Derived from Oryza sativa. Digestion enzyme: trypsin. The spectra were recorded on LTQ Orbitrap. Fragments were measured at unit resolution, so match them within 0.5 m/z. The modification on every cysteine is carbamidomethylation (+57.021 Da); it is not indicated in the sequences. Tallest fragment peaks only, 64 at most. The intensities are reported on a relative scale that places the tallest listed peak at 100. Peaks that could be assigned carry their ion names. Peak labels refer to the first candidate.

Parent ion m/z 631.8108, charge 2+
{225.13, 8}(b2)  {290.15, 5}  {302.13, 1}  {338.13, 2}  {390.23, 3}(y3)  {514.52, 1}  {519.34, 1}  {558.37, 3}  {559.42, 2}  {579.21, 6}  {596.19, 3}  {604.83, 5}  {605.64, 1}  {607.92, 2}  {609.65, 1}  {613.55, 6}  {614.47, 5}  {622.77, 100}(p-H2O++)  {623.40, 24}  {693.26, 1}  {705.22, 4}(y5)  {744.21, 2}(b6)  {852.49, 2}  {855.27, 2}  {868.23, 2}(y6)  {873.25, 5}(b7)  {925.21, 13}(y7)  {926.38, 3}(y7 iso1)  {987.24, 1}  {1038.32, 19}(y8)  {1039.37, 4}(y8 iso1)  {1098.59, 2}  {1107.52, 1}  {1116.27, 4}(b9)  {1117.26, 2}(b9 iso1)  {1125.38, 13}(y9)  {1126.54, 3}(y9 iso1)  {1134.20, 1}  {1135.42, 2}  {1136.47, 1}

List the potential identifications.
1. HSLGYWENEK, 0.99